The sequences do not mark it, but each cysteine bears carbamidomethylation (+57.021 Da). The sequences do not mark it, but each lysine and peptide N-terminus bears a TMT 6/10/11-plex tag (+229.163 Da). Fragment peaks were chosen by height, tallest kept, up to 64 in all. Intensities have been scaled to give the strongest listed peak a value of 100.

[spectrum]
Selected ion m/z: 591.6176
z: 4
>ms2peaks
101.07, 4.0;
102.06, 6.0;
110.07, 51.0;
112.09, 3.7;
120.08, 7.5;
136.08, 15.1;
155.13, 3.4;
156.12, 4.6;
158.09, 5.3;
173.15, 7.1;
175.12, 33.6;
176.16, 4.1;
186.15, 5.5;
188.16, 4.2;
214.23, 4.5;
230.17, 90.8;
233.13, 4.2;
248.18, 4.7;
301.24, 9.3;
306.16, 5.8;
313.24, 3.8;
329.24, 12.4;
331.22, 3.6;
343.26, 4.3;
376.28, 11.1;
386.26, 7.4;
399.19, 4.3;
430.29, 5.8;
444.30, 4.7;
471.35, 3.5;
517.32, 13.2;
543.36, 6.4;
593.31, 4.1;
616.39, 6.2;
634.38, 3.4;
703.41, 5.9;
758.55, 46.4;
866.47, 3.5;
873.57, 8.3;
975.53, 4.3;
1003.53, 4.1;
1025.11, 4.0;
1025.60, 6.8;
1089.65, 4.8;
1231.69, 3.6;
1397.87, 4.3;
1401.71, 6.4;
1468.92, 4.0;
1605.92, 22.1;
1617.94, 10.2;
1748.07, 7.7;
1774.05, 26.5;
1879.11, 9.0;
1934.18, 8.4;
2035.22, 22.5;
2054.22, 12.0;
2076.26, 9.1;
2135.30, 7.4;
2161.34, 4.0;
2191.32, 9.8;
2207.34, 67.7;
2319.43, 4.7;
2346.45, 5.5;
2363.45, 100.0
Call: VTSVSTLKSEDIKIR, very strong, 99%
Error: +0.4 ppm | Bonds covered: 9 of 14 | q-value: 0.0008 | Protein: Heat shock factor protein 1 (HSF1, Q00613) | Position in protein: 119-133 | Species: Homo sapiens | Measured neutral mass: 2362.441 Da | Residues whose order the peaks leave open: S5-K8, S9-E10, I12-K13
Labelled peaks: {"y1": 175.12, "y4": 758.55, "y5": 873.57, "y7": 1089.65, "y11": 1748.07, "y13": 1934.18, "y14": 2035.22, "b1": 329.24, "b2": 430.29, "b3": 517.32, "b4": 616.39, "b11": 1605.92, "b13": 2076.26, "y1-NH3": 158.09, "a1": 301.24, "parent": 2363.45, "imm(E)": 102.06, "imm(R-NH3)": 112.09, "cleaved tag": 230.17}

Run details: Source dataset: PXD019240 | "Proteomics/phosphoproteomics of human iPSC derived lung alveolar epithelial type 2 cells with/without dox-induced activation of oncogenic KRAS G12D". Organism: Homo sapiens. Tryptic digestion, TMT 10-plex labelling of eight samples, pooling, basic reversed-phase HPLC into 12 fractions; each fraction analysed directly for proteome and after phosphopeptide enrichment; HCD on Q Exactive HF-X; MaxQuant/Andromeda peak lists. Recorded for this sample: strain: iPSC line with NKX2-1 GFP and SFTPC tdTomato reporters; material: iPSC-derived alveolar epithelial type 2 cells; genotype: doxycycline-inducible KRAS G12D in AAVS1; extract: whole proteome; tmt mix: doxycycline vs vehicle. Enzymatic digestion was performed using trypsin. Mass spectrometer used: Q Exactive HF-X. Processing: isotope clusters collapsed and converted to charge 1; other peaks left as measured.